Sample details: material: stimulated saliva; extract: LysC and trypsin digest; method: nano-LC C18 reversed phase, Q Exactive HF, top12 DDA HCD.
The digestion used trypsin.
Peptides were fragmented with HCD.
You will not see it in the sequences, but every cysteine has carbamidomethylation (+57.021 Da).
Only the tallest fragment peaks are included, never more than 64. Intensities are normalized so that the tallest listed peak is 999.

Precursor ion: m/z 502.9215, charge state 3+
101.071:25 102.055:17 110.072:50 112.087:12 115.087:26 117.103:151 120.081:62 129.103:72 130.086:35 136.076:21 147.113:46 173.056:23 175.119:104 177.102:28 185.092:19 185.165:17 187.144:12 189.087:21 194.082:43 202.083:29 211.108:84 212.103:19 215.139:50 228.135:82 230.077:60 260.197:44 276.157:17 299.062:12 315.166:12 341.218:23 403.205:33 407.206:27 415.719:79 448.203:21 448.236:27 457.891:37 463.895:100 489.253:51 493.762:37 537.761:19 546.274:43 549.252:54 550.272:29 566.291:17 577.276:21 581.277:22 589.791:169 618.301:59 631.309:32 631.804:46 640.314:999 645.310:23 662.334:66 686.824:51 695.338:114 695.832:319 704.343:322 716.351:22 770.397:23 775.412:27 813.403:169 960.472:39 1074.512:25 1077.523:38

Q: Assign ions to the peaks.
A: 101.071 (immonium Q), 102.055 (immonium E), 112.087 (immonium R-NH3), 120.081 (immonium F), 175.119 (y1), 189.087 (TS internal), 202.083 (SN internal), 211.108 (b2-NH3), 228.135 (b2), 407.206 (y6-NH3^2+), 415.719 (y6^2+), 448.236 (y3), 489.253 (y7^2+), 537.761 (y8-NH3^2+), 546.274 (y8^2+), 577.276 (y4), 581.277 (y9-NH3^2+), 589.791 (y9^2+), 631.309 (y10-H2O^2+), 631.804 (y10-NH3^2+), 640.314 (y10^2+), 695.338 (y11-H2O^2+), 695.832 (y11-NH3^2+), 704.343 (y11^2+), 716.351 (y5-NH3), 813.403 (y6-NH3), 960.472 (y7-NH3), 1074.512 (y8-NH3)

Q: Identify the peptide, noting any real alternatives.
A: {"VQTSNFPRECIR": "99%"}